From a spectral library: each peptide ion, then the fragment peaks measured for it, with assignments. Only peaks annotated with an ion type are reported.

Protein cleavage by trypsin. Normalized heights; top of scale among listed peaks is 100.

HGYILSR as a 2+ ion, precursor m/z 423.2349
'110.074' '95' <immonium H>
'136.077' '24' <immonium Y>
'277.157' '19' <internal-YI>
'358.147' '12' <b3>
'375.233' '19' <y3>
'488.316' '12' <y4>
'708.406' '100' <y6>
Confidence: strong, 95%

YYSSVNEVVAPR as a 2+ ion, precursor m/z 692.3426
'255.147' '29' <y2-NH3>
'272.175' '27' <y2>
'299.139' '100' <a2>
'326.183' '13' <y3-NH3>
'343.161' '38' <internal-VNE>
'343.210' '17' <y3>
'442.230' '12' <internal-VNEV>
'442.274' '21' <y4>
'541.351' '27' <y5>
'670.389' '16' <y6>
'784.432' '34' <y7>
'883.497' '11' <y8>
'970.529' '23' <y9>
'1040.518' '12' <y10-NH3>
'1057.566' '16' <y10>
Confidence: very strong, 99%

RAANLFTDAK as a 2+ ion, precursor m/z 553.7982
'120.083' '37' <immonium F>
'130.089' '66' <y1-NH3>
'200.151' '23' <a2>
'211.125' '27' <b2-NH3>
'218.152' '61' <y2>
'228.151' '13' <b2>
'257.124' '16' <internal-AAN>
'299.189' '13' <b3>
'396.198' '36' <b4-NH3>
'413.230' '76' <b4>
'434.228' '13' <y4>
'509.285' '19' <b5-NH3>
'526.308' '100' <b5>
'673.375' '23' <b6>
'756.407' '29' <b7-H2O>
'774.426' '28' <b7>
'871.433' '21' <b8-H2O>
'872.421' '32' <b8-NH3>
'889.459' '95' <b8>
Confidence: very strong, 99%

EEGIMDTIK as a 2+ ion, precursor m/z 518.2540
'129.105' '35' <y1-H2O>
'241.081' '52' <b2-H2O>
'260.202' '35' <y2>
'330.116' '43' <internal-MDT-H2O>
'348.127' '100' <internal-MDT>
'361.248' '61' <y3>
'476.275' '35' <y4>
'607.316' '81' <y5>
'777.425' '47' <y7>
Confidence: very strong, 99%